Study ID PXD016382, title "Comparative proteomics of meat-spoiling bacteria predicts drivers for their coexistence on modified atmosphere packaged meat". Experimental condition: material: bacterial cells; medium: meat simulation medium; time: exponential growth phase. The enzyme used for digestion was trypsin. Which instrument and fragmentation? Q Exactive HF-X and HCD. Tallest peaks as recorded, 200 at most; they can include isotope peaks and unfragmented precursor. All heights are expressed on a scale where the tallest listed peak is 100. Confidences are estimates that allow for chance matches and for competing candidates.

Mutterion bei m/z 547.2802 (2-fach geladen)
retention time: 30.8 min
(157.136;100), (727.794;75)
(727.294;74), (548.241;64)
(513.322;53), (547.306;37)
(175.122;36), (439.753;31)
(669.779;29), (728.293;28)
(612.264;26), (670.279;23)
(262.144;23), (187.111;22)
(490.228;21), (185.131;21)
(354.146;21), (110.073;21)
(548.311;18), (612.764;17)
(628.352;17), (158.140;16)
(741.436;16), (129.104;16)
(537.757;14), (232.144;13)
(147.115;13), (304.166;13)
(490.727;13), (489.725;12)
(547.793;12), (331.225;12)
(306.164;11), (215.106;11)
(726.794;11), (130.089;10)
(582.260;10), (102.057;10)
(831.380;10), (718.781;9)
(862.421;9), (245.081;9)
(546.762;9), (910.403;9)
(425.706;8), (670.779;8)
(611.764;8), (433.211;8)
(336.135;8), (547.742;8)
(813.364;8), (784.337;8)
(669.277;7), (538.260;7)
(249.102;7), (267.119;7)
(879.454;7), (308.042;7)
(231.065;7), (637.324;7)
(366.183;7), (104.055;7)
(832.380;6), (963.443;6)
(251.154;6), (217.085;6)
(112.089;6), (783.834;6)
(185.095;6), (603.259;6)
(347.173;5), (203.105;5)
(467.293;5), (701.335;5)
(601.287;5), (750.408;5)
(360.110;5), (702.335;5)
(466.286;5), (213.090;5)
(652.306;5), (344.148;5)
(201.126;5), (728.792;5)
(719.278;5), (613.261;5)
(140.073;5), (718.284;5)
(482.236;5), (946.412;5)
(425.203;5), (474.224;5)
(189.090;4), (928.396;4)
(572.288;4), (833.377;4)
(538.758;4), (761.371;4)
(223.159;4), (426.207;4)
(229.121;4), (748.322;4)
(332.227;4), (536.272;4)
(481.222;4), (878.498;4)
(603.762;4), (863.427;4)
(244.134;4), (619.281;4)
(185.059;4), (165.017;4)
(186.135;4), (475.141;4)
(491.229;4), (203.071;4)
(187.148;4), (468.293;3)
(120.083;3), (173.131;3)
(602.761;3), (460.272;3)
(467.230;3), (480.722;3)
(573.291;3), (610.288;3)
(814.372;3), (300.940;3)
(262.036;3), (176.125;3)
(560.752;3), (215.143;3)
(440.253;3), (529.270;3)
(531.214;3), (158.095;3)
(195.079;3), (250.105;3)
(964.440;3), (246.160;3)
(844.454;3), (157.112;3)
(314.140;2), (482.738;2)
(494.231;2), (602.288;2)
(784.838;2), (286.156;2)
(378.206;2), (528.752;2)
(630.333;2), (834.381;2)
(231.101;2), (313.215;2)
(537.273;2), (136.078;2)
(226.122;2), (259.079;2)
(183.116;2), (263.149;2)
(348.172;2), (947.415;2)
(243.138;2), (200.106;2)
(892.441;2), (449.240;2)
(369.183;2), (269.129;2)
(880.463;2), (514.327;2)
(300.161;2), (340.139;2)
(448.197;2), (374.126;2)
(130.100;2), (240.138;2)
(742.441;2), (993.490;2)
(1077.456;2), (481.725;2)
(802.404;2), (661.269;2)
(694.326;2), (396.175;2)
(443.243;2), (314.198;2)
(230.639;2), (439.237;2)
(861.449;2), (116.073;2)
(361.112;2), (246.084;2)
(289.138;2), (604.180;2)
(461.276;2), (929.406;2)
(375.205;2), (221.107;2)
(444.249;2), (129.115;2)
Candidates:
1. DVELTSAGSSK: 0.70
2. none of these: 0.30
Measured neutral mass: 1092.546 Da
Peak labels: 102.057 is imm(E); 129.104 is y1-H2O; 130.089 is y1-NH3; 147.115 is y1; 187.111 is a2; 215.106 is b2; 344.148 is b3; 378.206 is y4; 449.240 is y5; 536.272 is y6; 537.273 is y6 iso1; 637.324 is y7; 750.408 is y8; 861.449 is y9-H2O; 862.421 is y9-NH3; 863.427 is y9-NH3 iso1; 879.454 is y9; 880.463 is y9 iso1